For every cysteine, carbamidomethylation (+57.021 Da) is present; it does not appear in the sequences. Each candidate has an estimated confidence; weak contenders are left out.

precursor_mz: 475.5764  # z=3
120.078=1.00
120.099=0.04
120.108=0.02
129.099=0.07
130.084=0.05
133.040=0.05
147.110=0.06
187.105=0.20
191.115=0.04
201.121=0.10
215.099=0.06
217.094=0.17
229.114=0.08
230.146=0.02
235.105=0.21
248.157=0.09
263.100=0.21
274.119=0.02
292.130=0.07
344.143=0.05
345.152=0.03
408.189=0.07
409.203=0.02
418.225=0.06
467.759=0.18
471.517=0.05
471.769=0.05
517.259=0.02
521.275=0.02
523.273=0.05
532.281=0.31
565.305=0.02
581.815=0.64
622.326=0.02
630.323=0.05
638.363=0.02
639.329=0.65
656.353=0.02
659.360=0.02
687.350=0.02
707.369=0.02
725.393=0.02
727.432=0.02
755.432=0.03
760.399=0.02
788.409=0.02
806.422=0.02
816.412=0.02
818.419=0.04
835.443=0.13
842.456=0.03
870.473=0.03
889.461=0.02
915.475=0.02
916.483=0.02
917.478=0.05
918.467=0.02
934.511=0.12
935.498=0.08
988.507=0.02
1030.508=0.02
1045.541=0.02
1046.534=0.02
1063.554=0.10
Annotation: 248.157 [y2 +TK]; 408.189 [y3 +C]; 521.275 [y4 +I]; 622.326 [y5 +T]; 835.443 [y7 +GR]; 418.225 [y7++]; 934.511 [y8 +V]; 467.759 [y8++]; 1063.554 [y9 +E]; 532.281 [y9++]; 581.815 [y10++ +V]; 639.329 [y11++ +D]; 263.100 [b2 +FD]; 230.146 [y2-H2O]; 818.419 [y7-NH3]; 917.478 [y8-NH3]; 1045.541 [y9-H2O]; 1046.534 [y9-NH3]; 523.273 [y9-H2O++]; 630.323 [y11-H2O++]; 235.105 [a2]; 274.119 [int. IC]; 344.143 [int. DVE]; 120.078 [imm. F]
Putative IDs:
1. FDVEVGRTICTK (99%)
Modified residues: only the fixed ones; Chemical formula: C61H101N17O20S; Monoisotopic mass: 1423.7129 Da; Precursor mass error: -3.9 ppm; Share of listed intensity explained: 71%; Bonds covered: 9 of 11; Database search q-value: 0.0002; Precursor neutral mass: 1423.707 Da; Residues the ladder does not order: G6-R7, T11-K12

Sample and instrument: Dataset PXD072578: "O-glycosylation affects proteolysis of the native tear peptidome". Species of origin: Homo sapiens. Conditions of this sample: material: tear fluid; extract: endogenous peptides (10 kDa filtrate). Undigested sample; no protease applied. Note that the data were acquired on Orbitrap Eclipse with HCD fragmentation.